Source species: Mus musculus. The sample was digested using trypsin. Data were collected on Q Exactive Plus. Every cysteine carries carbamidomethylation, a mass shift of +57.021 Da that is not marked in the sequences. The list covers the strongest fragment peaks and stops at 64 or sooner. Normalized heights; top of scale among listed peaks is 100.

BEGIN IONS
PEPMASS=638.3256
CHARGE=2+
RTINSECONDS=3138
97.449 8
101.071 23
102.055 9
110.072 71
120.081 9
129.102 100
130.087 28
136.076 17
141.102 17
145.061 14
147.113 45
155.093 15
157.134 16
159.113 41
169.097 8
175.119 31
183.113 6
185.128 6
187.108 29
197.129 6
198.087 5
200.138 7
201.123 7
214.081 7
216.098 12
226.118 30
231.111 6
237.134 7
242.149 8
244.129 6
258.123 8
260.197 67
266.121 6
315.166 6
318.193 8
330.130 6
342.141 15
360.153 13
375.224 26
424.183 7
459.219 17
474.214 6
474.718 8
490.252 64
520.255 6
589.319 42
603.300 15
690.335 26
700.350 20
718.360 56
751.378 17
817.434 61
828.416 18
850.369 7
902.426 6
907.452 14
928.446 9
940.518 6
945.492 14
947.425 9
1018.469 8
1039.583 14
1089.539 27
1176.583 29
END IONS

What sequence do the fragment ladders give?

Precursor m/z 638.3256 at 2+ works out to 1274.637 Da neutral mass.

y fragments, read from the C-terminus, starting with one water and one proton (19.018):
y1 147.113: +128.095 = K
y2 260.197: +113.084 = L/I
y3 375.224: +115.027 = D
y4 490.252: +115.028 = a mass that would fit D
y5 589.319: +99.067 = V
y6 718.360: +129.041 = E
y7 817.434: +99.074 = V
y8 945.492: +128.058 = Q
y10 1089.539: +144.047 = tentatively G + S, order unknown
y11 1176.583: +87.044 = S
Last y ion to whole peptide (MH+): 99.06 = V

Stepping through the b ions from the N-terminus, beginning from a proton (1.007):
b2 187.108: +186.101 = tentatively S + V, order unknown
b3 244.129: +57.021 = G
b5 459.219: +215.090 = tentatively N + T, or Q + S, order unknown

Joining the ladders at b 244.129 and y 945.492: 87.03 = S

So far the sequence reads VSGSQVEV(115.028 Da)DLK, with masses in place of the unread parts. L stands for leucine or isoleucine, which have the same mass.

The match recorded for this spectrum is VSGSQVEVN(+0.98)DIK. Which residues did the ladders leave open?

115.028 = N(+0.98) (calculated 115.027)
The peptide's calculated mass is 1274.635 Da.

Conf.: 99%
Peak identities: 147.113: y1; 260.197: y2; 375.224: y3; 490.252: y4; 589.319: y5; 718.360: y6; 817.434: y7; 945.492: y8; 1089.539: y10; 1176.583: y11; 187.108: b2; 244.129: b3; 459.219: b5; 129.102: y1-H2O; 130.087: y1-NH3; 700.350: y6-H2O; 169.097: b2-H2O; 226.118: b3-H2O; 159.113: a2; 145.061: internal-SG; 198.087: internal-SQ-H2O; 216.098: internal-SQ; 315.166: internal-SQV; 330.130: internal-VN(+0.98)D; 360.153: internal-SGSQ; 101.071: immonium Q; 102.055: immonium E